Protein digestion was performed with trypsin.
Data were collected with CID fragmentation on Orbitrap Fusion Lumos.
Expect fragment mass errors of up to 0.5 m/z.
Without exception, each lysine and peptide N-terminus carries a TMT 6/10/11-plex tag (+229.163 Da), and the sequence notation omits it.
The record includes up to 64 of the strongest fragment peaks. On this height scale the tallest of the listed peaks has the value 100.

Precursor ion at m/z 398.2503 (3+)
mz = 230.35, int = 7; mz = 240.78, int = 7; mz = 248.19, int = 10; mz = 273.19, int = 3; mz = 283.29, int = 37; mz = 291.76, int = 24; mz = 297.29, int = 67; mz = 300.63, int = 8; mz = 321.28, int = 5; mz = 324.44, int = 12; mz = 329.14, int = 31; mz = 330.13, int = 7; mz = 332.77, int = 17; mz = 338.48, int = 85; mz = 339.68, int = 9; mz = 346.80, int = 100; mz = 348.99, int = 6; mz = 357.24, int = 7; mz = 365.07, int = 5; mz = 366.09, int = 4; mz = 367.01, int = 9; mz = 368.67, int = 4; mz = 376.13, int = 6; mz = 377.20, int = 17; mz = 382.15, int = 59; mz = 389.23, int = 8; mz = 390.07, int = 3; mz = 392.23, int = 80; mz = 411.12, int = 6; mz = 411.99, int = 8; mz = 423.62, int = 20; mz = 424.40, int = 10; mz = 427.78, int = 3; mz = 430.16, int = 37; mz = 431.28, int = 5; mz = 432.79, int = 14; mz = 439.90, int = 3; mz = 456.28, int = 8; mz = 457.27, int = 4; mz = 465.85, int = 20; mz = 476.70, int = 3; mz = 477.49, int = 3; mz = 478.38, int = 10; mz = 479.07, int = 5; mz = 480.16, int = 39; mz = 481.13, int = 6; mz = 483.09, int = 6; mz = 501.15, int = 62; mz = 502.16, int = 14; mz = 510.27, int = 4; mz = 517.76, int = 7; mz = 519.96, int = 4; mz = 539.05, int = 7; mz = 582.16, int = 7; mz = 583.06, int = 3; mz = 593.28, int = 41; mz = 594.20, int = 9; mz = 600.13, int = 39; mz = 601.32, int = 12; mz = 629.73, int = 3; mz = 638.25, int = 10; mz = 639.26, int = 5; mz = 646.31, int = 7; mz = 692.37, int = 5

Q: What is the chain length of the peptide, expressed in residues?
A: Its length is 9 residues.

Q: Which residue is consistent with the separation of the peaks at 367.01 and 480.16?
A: Gap 113.15: leucine or isoleucine (L/I), residue mass 113.08.

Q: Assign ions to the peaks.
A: y3 +PGR (329.14); y4 +T (430.16); y5 +A (501.15); y6 +V (600.13); y6++ (300.63); y7++ +L (357.24); b1 +H (367.01); b2 +L (480.16); b3 +L (593.28); b3++ (297.29); b4 +V (692.37); b4++ (346.80); b5++ +A (382.15); b6++ +T (432.79); y6-H2O++ (291.76); prec-H2O+++ (392.23); y4 13C (431.28); y5 13C (502.16); b3 13C (594.20); y6 13C (601.32)

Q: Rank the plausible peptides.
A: HLLVATPGR
Confidence: confident

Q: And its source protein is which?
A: ATP-dependent RNA helicase DDX3X (DDX3X, O00571), residues 318 to 326 (shared; other genes: 1).